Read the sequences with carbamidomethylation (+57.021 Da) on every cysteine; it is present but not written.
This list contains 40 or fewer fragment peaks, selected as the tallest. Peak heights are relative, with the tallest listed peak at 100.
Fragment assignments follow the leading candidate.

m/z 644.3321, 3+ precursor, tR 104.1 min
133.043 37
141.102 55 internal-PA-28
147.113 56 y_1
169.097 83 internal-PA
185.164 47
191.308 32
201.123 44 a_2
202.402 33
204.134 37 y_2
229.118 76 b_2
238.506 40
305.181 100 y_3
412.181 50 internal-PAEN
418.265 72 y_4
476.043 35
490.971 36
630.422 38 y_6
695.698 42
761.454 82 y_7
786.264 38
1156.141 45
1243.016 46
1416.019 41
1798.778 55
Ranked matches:
  IDLPAENSNSEMIVITGK (prob. 90%)
Mods: none | Formula: C82H139N21O30S | Monoisotopic mass: 1929.9717 Da | Matched intensity: 57% | Backbone bonds with an ion: 7 of 17 | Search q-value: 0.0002 | Taxon: Sparus aurata | Precursor neutral mass: 1929.974 Da | Residues whose order the peaks leave open: I1-D2, L3-E11, I13-V14

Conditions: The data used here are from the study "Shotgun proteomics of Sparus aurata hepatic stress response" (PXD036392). Sample: Sparus aurata. Conditions of this sample: material: liver; trial: overcrowding; time: 54 days. Peptides were generated by digestion with trypsin. Note that the instrument was Q Exactive.